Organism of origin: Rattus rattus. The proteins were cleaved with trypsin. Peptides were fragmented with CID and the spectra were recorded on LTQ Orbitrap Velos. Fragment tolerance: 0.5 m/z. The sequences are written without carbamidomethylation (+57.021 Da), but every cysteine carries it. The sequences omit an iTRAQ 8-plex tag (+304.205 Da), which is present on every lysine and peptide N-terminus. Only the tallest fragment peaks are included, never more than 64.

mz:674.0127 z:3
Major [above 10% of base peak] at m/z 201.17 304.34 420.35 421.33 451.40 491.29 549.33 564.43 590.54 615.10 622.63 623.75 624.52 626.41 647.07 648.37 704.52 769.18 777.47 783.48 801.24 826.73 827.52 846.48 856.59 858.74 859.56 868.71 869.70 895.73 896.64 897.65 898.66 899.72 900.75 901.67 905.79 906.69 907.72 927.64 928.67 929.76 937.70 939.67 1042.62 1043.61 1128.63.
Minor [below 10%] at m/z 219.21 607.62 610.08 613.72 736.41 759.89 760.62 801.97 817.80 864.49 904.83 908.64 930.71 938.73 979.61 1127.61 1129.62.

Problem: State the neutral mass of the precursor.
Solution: That works out to 2019.016 Da: (m/z − 1.00728) × 3.

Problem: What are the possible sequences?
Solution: DEVESLM(+15.99)CEKR - firm, 99%

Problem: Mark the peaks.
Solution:
  304.34 y2++
  420.35 b1+
  421.33 b1+ 13C
  549.33 b2+
  607.62 y2+
  622.63 y7++
  648.37 b3+
  736.41 y9++ or y3+
  777.47 b4+
  801.24 y10++
  846.48 b5-H2O+
  864.49 b5+
  896.64 y4+
  897.65 y4+ 13C

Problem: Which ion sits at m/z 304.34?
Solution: m/z 304.34 corresponds to y2++, i.e. the last 2 residues (KR), charge 2+.